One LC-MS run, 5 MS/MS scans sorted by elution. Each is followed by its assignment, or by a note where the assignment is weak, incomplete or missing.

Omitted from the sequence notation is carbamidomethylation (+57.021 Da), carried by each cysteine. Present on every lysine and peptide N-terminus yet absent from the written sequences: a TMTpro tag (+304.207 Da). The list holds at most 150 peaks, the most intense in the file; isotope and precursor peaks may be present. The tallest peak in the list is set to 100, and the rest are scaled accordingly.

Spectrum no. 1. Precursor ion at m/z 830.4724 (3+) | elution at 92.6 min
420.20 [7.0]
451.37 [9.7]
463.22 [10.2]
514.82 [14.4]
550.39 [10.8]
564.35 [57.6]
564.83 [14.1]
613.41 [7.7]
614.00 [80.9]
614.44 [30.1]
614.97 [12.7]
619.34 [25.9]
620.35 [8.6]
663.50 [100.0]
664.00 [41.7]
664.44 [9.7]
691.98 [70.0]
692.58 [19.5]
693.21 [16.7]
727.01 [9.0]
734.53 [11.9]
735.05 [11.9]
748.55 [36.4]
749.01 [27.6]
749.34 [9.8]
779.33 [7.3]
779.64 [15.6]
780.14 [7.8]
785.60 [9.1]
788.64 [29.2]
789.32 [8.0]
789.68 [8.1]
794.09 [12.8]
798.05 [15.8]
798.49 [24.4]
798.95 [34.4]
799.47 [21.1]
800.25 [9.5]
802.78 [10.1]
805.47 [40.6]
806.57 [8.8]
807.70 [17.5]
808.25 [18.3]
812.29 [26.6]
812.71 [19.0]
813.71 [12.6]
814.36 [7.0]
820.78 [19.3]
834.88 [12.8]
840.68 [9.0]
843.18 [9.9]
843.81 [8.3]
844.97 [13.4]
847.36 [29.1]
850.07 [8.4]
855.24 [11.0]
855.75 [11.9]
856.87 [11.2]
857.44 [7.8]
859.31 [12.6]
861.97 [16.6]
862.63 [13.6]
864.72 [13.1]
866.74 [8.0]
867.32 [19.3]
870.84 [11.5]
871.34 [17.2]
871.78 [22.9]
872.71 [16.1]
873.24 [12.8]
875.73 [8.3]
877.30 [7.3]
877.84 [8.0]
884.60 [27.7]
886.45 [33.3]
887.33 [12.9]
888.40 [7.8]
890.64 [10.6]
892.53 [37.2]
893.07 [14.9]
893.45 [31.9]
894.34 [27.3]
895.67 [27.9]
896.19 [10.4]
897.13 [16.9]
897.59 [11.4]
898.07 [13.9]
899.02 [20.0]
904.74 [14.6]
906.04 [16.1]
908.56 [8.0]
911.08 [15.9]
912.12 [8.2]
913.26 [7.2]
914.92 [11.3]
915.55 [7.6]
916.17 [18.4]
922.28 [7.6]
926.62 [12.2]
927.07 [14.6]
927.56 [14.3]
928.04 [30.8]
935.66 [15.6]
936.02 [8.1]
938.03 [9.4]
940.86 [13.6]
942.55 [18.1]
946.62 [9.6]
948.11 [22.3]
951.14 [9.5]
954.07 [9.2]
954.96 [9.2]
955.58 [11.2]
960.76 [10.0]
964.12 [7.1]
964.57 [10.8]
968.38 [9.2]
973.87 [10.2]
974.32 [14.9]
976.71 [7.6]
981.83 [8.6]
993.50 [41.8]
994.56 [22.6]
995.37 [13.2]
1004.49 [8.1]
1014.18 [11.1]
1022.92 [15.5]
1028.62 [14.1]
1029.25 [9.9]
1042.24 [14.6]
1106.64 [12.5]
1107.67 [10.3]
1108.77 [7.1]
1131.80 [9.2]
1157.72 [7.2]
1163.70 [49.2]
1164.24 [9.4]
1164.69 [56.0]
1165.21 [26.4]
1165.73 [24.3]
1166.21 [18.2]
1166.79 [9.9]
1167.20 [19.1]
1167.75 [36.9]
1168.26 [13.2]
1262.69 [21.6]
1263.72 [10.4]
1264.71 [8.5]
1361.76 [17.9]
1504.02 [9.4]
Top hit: KGAYVVVGITSWGVGCAR with an M+1 precursor, 99%
Fragment ions: 463.22 (y4), 564.35 (b5²⁺), 614.00 (b6²⁺), 619.34 (y6), 620.35 (y6+i), 663.50 (b7²⁺), 691.98 (b8²⁺), 748.55 (b9²⁺), 798.95 (b10²⁺), 805.47 (y7), 806.57 (y7+i), 812.71 (y15²⁺), 892.53 (y8), 935.66 (b12²⁺), 964.12 (b13²⁺), 993.50 (y9), 994.56 (y9+i), 1028.62 (b4), 1042.24 (b15²⁺), 1106.64 (y10), 1107.67 (y10+i), 1157.72 (b17²⁺), 1163.70 (y11), 1262.69 (y12), 1263.72 (y12+i), 1361.76 (y13)

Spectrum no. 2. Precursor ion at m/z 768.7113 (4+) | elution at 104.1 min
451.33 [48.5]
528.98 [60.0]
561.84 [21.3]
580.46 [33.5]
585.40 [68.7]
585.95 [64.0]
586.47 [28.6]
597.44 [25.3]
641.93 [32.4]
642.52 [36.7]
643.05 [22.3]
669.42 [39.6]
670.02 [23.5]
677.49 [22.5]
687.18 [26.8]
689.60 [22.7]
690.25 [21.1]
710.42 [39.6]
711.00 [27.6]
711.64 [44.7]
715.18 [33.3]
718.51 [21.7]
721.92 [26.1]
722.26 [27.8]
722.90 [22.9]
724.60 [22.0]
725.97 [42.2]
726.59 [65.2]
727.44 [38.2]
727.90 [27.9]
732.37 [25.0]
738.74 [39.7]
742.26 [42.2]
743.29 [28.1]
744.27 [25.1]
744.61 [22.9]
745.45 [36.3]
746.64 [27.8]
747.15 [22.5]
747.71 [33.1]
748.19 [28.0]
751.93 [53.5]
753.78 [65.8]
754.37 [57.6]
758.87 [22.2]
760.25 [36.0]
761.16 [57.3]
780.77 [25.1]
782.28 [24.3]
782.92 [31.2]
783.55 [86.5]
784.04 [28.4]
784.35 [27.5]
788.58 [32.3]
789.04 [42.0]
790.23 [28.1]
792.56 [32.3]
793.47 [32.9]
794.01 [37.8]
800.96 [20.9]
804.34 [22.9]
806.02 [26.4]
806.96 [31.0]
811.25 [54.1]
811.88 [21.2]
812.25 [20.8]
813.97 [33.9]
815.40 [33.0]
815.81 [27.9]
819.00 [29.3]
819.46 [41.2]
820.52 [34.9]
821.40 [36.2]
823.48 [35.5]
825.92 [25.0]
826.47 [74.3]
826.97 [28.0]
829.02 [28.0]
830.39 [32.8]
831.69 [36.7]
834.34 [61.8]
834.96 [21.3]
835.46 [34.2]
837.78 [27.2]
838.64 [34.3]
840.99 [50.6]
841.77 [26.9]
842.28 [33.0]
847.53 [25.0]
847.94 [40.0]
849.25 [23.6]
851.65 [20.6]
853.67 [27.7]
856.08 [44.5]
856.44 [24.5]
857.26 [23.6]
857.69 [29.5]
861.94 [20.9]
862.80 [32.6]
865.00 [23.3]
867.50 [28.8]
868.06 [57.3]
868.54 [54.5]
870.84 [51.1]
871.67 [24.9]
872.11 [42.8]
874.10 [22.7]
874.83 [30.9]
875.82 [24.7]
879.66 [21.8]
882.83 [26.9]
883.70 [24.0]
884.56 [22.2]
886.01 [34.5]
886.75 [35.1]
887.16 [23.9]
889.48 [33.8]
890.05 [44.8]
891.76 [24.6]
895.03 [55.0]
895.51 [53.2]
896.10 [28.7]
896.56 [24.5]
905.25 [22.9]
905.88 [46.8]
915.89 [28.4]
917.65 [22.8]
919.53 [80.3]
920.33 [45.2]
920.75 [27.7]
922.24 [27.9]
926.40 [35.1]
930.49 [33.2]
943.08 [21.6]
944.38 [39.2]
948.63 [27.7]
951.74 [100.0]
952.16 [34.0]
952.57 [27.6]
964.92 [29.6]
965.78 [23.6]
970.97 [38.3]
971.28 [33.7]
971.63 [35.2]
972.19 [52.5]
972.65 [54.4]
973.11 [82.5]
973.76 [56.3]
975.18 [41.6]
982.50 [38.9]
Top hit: YVPAIAHLIHSLNPVKEEK with an M+1 precursor, 95%
Fragment ions: 451.33 (y1), 580.46 (y2), 641.93 (b9²⁺), 710.42 (b10²⁺), 826.47 (y9²⁺), 867.50 (b13²⁺), 895.03 (y10²⁺), 919.53 (b6), 920.33 (b6+i), 951.74 (y11²⁺)

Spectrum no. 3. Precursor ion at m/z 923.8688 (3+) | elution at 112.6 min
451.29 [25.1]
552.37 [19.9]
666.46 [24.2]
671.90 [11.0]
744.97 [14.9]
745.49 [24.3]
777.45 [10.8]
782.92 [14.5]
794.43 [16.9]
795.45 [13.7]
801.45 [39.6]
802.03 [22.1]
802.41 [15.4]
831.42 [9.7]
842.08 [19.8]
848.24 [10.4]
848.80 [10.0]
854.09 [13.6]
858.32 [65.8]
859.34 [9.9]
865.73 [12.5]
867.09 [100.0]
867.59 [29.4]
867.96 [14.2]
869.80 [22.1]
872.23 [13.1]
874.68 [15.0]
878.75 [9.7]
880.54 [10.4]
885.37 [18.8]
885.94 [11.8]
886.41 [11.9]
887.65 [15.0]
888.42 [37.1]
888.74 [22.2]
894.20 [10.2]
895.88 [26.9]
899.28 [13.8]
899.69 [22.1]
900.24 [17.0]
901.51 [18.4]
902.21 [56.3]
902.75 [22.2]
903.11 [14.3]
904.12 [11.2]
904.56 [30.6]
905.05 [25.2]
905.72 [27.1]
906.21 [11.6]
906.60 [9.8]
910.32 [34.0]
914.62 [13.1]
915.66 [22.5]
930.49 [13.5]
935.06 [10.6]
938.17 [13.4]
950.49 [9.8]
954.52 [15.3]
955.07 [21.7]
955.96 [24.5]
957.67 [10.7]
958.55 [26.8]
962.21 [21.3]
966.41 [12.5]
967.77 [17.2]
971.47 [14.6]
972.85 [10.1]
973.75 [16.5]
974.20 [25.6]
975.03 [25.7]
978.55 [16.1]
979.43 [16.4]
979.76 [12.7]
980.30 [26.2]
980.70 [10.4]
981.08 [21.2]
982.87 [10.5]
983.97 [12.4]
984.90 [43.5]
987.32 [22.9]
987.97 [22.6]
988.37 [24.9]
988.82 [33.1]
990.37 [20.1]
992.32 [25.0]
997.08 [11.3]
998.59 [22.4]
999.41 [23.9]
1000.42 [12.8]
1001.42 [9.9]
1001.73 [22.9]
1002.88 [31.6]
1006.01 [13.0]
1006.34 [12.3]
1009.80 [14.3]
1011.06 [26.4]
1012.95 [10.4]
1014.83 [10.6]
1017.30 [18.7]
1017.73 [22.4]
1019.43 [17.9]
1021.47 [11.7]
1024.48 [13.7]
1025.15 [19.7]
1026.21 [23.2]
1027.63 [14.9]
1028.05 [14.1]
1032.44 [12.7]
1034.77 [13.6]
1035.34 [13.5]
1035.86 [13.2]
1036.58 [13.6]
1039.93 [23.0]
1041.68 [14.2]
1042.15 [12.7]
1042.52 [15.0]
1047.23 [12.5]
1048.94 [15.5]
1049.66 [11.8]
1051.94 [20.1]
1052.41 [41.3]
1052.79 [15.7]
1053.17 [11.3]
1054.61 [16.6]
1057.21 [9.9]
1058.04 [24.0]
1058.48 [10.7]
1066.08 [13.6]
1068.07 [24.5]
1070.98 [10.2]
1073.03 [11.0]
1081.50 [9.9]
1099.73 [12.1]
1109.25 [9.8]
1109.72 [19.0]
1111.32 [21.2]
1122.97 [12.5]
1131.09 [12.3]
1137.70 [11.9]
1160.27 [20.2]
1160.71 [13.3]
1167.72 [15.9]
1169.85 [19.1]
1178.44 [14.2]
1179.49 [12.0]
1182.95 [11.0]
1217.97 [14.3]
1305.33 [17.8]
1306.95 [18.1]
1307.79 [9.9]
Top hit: FNKPFVFLMIEQNTK with an M+1 precursor, 35%; or FN[+0.9840]KPFVFLMIEQNTK, 35%; or FNKPFVFLMIEQ[+0.9840]NTK, 10%; or anything else, 20%
Fragment ions for the first candidate: 451.29 (y1), 552.37 (y2), 666.46 (y3), 794.43 (y4), 801.45 (b8²⁺), 867.09 (b9²⁺), 998.59 (b3), 1036.58 (y6), 1052.41 (b12²⁺), 1109.25 (b13²⁺), 1167.72 (y7)

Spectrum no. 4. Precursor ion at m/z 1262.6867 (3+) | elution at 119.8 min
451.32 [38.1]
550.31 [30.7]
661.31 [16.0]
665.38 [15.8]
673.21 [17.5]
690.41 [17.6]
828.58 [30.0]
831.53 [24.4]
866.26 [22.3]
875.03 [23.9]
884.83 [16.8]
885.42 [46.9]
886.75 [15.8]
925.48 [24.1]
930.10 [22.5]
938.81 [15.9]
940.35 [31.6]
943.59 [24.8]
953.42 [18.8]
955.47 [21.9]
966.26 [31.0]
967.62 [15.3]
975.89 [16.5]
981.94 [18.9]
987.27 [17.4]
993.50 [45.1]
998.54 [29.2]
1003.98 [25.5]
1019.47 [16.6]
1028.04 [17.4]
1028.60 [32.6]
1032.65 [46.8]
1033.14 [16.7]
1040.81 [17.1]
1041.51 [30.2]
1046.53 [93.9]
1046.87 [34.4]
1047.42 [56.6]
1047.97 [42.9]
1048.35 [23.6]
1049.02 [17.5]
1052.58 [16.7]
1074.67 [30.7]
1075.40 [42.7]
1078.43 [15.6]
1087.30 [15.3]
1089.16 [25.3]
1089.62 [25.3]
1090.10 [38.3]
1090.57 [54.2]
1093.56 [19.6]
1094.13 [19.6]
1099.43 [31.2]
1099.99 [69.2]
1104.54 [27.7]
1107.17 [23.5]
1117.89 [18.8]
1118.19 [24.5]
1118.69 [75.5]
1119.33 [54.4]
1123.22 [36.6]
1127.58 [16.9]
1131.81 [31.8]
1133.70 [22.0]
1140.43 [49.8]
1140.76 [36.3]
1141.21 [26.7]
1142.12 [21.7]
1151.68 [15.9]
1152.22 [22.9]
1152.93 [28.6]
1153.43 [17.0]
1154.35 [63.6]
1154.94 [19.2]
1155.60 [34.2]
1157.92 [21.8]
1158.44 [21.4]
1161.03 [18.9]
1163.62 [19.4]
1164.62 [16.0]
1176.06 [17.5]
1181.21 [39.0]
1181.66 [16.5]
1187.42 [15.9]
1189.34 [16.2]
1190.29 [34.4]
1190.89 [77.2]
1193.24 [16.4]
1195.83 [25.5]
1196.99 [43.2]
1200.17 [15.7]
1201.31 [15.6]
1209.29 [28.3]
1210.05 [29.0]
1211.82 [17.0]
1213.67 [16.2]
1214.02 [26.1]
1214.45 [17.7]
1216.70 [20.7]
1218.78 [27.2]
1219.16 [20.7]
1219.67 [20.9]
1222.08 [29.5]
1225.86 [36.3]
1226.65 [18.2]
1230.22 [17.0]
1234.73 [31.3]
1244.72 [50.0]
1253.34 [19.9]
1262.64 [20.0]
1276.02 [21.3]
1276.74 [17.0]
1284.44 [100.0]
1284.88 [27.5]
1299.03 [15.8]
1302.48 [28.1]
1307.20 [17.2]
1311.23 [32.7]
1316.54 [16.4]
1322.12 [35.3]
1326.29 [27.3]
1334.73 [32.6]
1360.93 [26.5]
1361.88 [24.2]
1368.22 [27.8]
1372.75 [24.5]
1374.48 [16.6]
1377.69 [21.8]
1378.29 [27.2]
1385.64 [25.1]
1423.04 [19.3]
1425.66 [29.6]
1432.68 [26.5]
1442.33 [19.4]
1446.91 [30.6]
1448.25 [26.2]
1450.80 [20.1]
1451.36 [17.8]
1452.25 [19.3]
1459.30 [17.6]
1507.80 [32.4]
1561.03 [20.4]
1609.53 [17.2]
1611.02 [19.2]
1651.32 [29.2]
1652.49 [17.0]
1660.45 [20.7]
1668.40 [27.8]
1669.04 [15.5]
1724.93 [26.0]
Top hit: M[+15.9949]VVGASGGTQITTATALAIIYN[+0.9840]LWFGYDVK, 65%; or M[+15.9949]VVGASGGTQITTATALAIIYNLWFGYDVK with an M+1 precursor, 15%; or anything else, 20%
Fragment ions for the first candidate: 451.32 (y1), 550.31 (y2), 665.38 (y3), 828.58 (y4), 885.42 (y5), 940.35 (b17²⁺), 1032.65 (y6), 1046.53 (y15²⁺), 1089.16 (b20²⁺), 1218.78 (y7), 1284.88 (b23²⁺), 1377.69 (b24²⁺), 1446.91 (y9), 1451.36 (b25²⁺)

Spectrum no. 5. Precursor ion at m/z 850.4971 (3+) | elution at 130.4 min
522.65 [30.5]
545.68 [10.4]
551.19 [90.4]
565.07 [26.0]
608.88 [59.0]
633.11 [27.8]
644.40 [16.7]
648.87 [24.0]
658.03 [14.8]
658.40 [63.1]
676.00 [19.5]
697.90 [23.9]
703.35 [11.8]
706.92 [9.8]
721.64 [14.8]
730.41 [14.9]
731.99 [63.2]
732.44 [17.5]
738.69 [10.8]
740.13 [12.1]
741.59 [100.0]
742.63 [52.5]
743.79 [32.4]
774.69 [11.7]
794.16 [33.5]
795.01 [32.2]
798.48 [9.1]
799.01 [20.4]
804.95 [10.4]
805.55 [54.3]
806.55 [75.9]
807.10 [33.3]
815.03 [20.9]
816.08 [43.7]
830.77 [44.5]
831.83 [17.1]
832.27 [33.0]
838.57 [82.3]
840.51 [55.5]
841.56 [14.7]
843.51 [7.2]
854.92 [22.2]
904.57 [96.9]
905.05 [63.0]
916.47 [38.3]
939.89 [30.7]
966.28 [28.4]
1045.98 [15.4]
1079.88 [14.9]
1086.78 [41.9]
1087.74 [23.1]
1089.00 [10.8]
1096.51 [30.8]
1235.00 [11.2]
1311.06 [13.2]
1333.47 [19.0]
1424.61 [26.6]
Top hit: DGLLDLLGDVFFVVPALITAR with an M+1 precursor, 90%
Fragment ions: 644.40 (y6), 658.40 (b10²⁺), 703.35 (b4), 731.99 (b11²⁺), 741.59 (y7), 742.63 (y7+i), 805.55 (b12²⁺), 840.51 (y8), 841.56 (y8+i), 904.57 (b14²⁺), 939.89 (y9), 1086.78 (y10), 1087.74 (y10+i)

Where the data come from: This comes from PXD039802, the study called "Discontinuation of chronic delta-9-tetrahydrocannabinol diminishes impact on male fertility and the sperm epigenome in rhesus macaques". Sample from Macaca mulatta. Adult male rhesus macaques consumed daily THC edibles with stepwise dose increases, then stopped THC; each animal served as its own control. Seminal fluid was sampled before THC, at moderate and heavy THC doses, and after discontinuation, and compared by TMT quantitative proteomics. The protease used was trypsin. Mass spectrometer used: Orbitrap Fusion. MS2 resolution: low (0.5 m/z tolerance).